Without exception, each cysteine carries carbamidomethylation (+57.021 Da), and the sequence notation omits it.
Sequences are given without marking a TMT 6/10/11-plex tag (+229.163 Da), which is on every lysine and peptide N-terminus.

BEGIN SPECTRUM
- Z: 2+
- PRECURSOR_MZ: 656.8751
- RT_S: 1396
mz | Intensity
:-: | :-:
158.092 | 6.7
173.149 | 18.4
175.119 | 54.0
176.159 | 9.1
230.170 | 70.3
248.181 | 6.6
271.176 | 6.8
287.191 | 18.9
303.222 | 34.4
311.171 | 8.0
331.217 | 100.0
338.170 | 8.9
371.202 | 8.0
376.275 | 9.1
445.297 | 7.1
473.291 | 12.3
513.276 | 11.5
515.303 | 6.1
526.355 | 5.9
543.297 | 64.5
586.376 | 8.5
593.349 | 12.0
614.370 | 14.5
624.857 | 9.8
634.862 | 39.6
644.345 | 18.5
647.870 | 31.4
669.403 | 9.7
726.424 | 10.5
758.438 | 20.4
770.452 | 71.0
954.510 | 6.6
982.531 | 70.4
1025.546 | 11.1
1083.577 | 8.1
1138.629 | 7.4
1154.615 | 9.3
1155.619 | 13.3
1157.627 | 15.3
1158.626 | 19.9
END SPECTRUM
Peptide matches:
1. TPDTPVNAIR 99%
Modifications: only the fixed ones
Theoretical neutral mass: 1311.7350 Da
Matched intensity: 66%
Cleavages seen: 6 of 9
Taxon: Oceanidesulfovibrio marinus
Order not fixed by the main ion series: P2-D3, P5-N7
Peak assignments: y1-NH3 = 158.092, y1 = 175.119, tag ion = 230.170, y2-NH3 = 271.176, a1 = 303.222, PVN internal = 311.171, b1 = 331.217, a3 = 515.303, b3 = 543.297, b4 = 644.345, parent-H2O++ = 647.870, y6 = 669.403, y7 = 770.452, b7 = 954.510, y9 = 982.531, b8 = 1025.546, b9 = 1138.629

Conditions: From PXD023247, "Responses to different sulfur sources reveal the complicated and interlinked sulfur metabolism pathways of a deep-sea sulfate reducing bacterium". The sample was taken from Oceanidesulfovibrio marinus. Sample details: run type: fraction series; strain: CS1; material: cells. Proteins were digested with trypsin. Peptides were fragmented with HCD and the spectra were recorded on Q Exactive Plus.